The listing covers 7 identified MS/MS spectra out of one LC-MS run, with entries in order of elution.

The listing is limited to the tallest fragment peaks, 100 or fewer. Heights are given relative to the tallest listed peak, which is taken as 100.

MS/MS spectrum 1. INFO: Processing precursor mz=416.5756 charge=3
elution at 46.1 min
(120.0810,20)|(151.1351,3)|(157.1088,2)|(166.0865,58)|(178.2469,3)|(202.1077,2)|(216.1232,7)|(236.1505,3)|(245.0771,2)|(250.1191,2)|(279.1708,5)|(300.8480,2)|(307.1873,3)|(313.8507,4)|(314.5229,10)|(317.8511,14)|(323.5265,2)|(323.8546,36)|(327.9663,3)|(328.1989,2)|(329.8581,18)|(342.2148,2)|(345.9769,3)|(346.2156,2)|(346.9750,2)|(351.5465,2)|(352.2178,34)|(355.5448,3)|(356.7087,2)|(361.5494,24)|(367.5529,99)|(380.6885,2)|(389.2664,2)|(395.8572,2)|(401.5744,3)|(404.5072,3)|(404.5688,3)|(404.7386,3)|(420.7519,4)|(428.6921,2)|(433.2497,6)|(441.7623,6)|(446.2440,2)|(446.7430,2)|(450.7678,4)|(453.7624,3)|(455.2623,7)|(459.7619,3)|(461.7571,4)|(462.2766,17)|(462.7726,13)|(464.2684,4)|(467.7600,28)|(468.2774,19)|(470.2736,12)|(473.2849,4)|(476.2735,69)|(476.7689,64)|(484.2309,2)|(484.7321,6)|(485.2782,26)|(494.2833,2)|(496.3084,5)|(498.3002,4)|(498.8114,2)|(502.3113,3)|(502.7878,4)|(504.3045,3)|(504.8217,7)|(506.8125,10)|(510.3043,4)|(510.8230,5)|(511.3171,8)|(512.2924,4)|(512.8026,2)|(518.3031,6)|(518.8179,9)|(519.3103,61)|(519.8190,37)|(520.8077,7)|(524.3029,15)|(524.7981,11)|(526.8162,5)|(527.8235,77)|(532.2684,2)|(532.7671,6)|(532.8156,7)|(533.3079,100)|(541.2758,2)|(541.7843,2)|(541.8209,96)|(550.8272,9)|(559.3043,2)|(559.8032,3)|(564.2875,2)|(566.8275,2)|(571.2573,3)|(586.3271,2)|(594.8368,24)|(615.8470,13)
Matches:
1) RRWRGLGSLF (99%)
Elemental formula: C57H90N20O12
Calculated monoisotopic mass: 1246.7047 Da
Precursor error: +0.2 ppm
Protein: Nesprin-3 (SYNE3, Q6ZMZ3)
Protein positions: 911-920
Assignments: 120.0810 imm. F; 157.1088 b2++; 166.0865 y1+; 279.1708 y2+; 328.1989 b4++; 356.7087 b5++; 404.7386 b6-NH3++; 433.2497 b7-NH3++; 441.7623 b7++; 476.2735 b8-H2O++; 476.7689 b8-NH3++; 485.2782 b8++; 518.3031 y5-H2O+; 532.8156 b9-H2O++; 533.3079 b9-NH3++; 541.8209 b9++

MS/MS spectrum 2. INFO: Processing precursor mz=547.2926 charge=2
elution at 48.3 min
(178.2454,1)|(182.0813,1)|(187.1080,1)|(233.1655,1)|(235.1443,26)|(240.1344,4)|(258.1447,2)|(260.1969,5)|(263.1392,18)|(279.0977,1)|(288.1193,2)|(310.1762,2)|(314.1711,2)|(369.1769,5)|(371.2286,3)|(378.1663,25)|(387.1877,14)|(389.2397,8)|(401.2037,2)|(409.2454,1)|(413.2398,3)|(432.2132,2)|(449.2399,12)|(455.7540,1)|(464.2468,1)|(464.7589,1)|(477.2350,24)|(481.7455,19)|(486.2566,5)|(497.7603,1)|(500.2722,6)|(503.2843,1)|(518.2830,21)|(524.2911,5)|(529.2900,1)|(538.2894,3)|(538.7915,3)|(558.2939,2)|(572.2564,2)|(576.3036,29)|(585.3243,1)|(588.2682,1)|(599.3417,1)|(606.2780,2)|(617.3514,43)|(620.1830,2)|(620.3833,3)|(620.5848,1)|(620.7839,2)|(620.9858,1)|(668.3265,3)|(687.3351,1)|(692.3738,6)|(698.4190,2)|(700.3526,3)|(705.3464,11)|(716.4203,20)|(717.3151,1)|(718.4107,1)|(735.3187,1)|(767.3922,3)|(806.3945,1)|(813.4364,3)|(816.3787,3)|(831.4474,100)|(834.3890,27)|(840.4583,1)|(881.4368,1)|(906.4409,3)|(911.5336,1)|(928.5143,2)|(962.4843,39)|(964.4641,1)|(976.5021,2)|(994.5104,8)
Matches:
1) VYDVVEEKL (99%)
Elemental formula: C50H80N10O17
Calculated monoisotopic mass: 1092.5703 Da
Precursor error: +0.3 ppm
Protein: Tyrosine-protein phosphatase non-receptor type 4 (PTPN4, P29074)
Protein positions: 606-614
Assignments: 235.1443 a2+; 240.1344 internal EK-H2O; 258.1447 internal EK; 260.1969 y2+; 263.1392 b2+; 279.0977 internal YD; 314.1711 internal DVV; 369.1769 internal EEK-H2O; 371.2286 y3-H2O+; 378.1663 b3+; 387.1877 internal EEK; 389.2397 y3+; 449.2399 a4+; 477.2350 b4+; 481.7455 b8++; 486.2566 internal VEEK; 497.7603 y8++; 500.2722 y4-H2O+; 518.2830 y4+; 538.2894 p-H2O++; 538.7915 p-H2O++ isotope; 558.2939 b5-H2O+; 576.3036 b5+; 599.3417 y5-H2O+; 617.3514 y5+; 687.3351 b6-H2O+; 705.3464 b6+; 716.4203 y6+; 806.3945 a7+; 813.4364 y7-H2O+; 816.3787 b7-H2O+; 831.4474 y7+; 834.3890 b7+; 962.4843 b8+; 976.5021 y8-H2O+; 994.5104 y8+

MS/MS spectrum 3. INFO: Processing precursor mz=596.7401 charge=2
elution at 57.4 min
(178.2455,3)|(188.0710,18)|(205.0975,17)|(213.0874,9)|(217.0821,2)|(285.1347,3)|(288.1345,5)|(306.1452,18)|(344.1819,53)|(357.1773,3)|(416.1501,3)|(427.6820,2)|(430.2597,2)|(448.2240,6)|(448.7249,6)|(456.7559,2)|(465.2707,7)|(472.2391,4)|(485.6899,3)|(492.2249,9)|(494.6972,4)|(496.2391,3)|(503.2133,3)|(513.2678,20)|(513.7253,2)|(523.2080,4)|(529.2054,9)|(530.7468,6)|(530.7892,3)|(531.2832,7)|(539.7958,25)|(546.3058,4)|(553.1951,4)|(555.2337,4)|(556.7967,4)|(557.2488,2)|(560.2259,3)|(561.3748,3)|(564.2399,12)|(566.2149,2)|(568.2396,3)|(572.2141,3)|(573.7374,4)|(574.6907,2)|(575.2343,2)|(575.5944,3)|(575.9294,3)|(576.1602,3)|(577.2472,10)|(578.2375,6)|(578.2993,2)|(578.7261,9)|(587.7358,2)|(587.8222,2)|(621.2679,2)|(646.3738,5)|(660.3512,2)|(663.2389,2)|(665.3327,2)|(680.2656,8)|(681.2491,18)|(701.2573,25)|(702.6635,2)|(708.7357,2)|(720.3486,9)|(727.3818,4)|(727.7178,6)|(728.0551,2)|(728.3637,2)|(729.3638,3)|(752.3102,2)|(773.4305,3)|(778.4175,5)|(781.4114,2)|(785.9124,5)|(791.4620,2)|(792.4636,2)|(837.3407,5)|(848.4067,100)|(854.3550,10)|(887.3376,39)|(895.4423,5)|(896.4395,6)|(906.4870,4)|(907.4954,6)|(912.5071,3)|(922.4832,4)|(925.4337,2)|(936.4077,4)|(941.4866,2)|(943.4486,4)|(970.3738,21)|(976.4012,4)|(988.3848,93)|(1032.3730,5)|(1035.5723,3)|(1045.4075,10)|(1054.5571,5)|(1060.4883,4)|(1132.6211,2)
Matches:
1) SESHMEWTW (99%)
Elemental formula: C53H69N13O17S
Calculated monoisotopic mass: 1191.4655 Da
Precursor error: +0.1 ppm
Protein: Phosphatidate phosphatase LPIN2 (LPIN2, Q92539)
Protein positions: 258-266
Assignments: 205.0975 y1+; 217.0821 b2+; 288.1345 y2-H2O+; 306.1452 y2+; 485.6899 b8-H2O++; 492.2249 y3+; 494.6972 b8++; 572.2141 b5+; 587.7358 p-H2O++; 621.2679 y4+; 701.2573 b6+; 752.3102 y5+; 887.3376 b7+; 970.3738 b8-H2O+; 976.4012 y7+; 988.3848 b8+
Likely also present: VRWDYQPDI, 2+, precursor 596.29. Ions: 344.1819 y3+; 472.2391 y4+; 720.3486 b5+; 848.4067 b6+; 936.4077 y7+; 1060.4883 b8+

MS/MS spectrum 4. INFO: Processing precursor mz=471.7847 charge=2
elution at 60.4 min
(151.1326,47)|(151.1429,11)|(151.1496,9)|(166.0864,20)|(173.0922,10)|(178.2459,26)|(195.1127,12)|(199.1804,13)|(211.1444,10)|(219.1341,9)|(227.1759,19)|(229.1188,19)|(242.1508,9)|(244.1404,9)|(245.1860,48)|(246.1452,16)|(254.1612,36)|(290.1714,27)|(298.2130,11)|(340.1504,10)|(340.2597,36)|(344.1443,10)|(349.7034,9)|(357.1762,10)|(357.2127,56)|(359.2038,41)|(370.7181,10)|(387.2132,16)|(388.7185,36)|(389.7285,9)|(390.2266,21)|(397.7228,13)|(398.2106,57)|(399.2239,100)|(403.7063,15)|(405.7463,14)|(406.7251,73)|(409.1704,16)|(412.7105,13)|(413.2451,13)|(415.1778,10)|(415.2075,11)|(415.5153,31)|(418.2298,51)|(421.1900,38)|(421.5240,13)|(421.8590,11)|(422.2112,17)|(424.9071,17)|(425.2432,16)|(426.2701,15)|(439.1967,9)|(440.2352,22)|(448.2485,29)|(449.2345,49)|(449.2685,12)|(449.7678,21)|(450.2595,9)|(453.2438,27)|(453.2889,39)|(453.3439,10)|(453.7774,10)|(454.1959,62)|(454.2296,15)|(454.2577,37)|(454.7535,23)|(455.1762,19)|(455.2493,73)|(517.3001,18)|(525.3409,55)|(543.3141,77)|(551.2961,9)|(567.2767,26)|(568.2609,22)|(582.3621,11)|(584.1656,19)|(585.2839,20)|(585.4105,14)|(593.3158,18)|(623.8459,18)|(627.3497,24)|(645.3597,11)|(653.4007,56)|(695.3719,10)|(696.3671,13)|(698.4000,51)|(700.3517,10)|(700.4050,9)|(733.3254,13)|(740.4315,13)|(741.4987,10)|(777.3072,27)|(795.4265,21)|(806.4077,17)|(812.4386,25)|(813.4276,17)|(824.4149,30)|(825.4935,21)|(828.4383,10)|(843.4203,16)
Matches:
1) ALIQVQATV (90%)
Elemental formula: C42H75N11O13
Calculated monoisotopic mass: 941.5546 Da
Precursor error: +0.3 ppm
Assignments: 219.1341 y2+; 290.1714 y3+; 298.2130 b3+; 418.2298 y4+; 426.2701 b4+; 517.3001 y5+; 525.3409 b5+; 627.3497 y6-H2O+; 645.3597 y6+; 653.4007 b6+; 740.4315 y7-H2O+; 825.4935 b8+

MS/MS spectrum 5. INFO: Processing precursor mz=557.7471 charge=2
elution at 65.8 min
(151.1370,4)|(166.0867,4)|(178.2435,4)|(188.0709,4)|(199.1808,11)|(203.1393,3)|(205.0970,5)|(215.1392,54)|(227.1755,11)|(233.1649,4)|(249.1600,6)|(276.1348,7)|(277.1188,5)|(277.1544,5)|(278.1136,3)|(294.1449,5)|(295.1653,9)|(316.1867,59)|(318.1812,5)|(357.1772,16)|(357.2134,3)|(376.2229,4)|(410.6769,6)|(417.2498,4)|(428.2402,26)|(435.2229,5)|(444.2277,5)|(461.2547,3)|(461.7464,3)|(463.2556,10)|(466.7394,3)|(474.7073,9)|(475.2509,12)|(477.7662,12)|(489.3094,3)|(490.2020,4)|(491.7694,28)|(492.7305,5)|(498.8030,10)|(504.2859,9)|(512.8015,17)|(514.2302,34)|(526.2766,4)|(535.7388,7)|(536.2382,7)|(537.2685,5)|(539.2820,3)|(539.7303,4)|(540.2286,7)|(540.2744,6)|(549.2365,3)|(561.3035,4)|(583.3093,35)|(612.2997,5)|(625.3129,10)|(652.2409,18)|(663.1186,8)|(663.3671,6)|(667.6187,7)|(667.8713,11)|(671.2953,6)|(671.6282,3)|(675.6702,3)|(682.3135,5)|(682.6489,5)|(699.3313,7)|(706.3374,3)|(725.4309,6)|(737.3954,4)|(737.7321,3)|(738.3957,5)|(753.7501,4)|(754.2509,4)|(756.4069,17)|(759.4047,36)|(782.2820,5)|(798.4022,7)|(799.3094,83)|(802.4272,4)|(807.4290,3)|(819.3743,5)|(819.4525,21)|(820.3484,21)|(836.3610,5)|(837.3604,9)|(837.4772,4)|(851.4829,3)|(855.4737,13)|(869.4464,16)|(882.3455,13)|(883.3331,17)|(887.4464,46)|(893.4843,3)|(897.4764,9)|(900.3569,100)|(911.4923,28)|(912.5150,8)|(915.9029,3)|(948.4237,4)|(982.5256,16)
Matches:
1) YNMDQFTPV (99%)
Elemental formula: C50H71N11O16S
Calculated monoisotopic mass: 1113.4801 Da
Precursor error: -0.4 ppm
Protein: F-actin-capping protein subunit alpha-1 (CAPZA1, P52907)
Protein positions: 57-65
Assignments: 215.1392 y2+; 278.1136 b2+; 316.1867 y3+; 463.2556 y4+; 549.2365 p-NH3++; 652.2409 b5+; 706.3374 y6+; 782.2820 b6-NH3+; 799.3094 b6+; 819.3743 y7-H2O+; 820.3484 y7-NH3+; 882.3455 b7-H2O+; 883.3331 b7-NH3+; 900.3569 b7+
Likely also present: IIMPHNIYL, 2+, precursor 557.31. Ions: 227.1755 b2+; 295.1653 y2+; 756.4069 y6+; 819.4525 b7+; 887.4464 y7+; 982.5256 b8+

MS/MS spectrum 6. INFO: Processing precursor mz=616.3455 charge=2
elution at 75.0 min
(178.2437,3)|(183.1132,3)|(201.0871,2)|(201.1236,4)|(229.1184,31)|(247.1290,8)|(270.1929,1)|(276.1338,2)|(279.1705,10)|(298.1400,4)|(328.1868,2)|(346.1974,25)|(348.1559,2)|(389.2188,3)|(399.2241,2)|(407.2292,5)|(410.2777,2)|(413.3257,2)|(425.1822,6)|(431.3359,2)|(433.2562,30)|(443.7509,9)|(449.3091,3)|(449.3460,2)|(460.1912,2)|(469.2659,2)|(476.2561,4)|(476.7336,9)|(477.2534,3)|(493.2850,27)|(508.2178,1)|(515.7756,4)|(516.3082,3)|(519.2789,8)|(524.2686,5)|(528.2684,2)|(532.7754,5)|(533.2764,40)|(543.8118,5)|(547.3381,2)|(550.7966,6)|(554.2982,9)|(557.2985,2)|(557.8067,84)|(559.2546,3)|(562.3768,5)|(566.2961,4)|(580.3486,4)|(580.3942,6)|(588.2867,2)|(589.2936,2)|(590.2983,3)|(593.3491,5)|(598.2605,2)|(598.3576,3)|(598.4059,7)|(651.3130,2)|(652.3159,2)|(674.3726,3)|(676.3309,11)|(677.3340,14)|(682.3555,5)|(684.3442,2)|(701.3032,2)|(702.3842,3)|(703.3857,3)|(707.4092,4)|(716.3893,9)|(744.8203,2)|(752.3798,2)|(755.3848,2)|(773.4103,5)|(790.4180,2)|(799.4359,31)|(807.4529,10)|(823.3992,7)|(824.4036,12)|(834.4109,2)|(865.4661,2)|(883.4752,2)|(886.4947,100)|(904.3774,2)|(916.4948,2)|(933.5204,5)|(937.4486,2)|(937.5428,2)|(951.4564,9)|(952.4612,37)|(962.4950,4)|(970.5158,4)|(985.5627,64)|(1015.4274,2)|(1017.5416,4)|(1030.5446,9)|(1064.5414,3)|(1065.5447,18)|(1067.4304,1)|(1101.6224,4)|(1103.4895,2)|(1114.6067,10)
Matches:
1) RLYPWGIVEV (99%)
Elemental formula: C60H90N14O14
Calculated monoisotopic mass: 1230.6761 Da
Precursor error: +0.3 ppm
Assignments: 229.1184 y2-H2O+; 247.1290 y2+; 270.1929 b2+; 328.1868 y3-H2O+; 346.1974 y3+; 399.2241 internal GIVE; 433.2562 b3+; 443.7509 b7++; 493.2850 b8++; 516.3082 y5+; 557.8067 b9++; 682.3555 internal PWGIVE; 702.3842 y6+; 716.3893 b5+; 773.4103 b6+; 799.4359 y7+; 886.4947 b7+; 962.4950 y8+; 985.5627 b8+; 1114.6067 b9+
Likely also present: AEFKEAFQLF, 2+, precursor 615.31. Ions: 201.0871 b2+; 279.1705 y2+; 348.1559 b3+; 407.2292 y3+; 554.2982 y4+; 676.3309 b6+; 823.3992 b7+; 951.4564 b8+; 1064.5414 b9+

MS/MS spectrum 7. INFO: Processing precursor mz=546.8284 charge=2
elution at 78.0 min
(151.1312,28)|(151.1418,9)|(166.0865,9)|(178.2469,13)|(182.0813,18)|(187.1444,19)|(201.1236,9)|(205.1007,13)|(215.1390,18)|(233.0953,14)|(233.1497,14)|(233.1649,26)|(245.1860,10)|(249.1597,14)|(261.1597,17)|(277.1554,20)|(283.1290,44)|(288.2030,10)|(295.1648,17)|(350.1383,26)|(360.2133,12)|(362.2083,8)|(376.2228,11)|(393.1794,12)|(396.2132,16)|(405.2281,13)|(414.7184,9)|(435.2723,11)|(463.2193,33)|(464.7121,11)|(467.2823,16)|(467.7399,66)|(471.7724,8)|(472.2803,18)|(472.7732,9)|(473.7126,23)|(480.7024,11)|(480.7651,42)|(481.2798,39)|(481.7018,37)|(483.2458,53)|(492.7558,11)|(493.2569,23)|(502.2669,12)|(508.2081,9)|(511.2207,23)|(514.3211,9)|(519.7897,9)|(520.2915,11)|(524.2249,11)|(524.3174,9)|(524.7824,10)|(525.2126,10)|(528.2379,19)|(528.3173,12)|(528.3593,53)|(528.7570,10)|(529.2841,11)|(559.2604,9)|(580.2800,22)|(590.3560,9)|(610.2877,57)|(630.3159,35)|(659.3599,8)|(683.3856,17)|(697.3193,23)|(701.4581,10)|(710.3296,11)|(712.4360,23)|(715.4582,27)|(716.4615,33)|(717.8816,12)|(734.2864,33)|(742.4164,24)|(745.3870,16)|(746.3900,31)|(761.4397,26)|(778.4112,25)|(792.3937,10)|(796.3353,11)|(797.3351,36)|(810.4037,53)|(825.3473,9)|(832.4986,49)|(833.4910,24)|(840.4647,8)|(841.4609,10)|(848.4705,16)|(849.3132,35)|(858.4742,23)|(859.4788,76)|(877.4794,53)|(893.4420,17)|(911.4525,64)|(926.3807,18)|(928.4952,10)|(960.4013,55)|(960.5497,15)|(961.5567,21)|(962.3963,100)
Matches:
1) FLMKLQSLL (90%)
Elemental formula: C52H89N11O12S
Calculated monoisotopic mass: 1091.6413 Da
Precursor error: +0.9 ppm
Protein: Cytoplasmic dynein 1 light intermediate chain 1 (DYNC1LI1, Q9Y6G9)
Protein positions: 375-383
Assignments: 233.1649 a2+; 245.1860 y2+; 261.1597 b2+; 472.2803 b8-H2O++; 472.7732 b8-NH3++; 481.2798 b8++; 520.2915 b4+; 701.4581 y6+; 761.4397 b6+; 832.4986 y7+; 848.4705 b7+; 961.5567 b8+

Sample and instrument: Species: Homo sapiens. Immunopeptidome study searching for HLA class I ligands derived from upstream open reading frames (uORFs) in malignant and benign tissues to find tumor-associated antigens. This deposit holds only benign CD34-enriched hematopoietic progenitor cells from five donors, each measured in 3 to 5 technical replicate injections. Recorded for this sample: material: CD34-enriched hematopoietic progenitor cells from mobilized blood; clinical group: benign (no hematological malignancy); extract: HLA class I peptides (W6/32 immunoaffinity); method: nano-LC-MS/MS, Orbitrap Fusion Lumos, CID, positive. A protease was not used on the sample before the peptides were measured. For these spectra the fragmentation method was CID.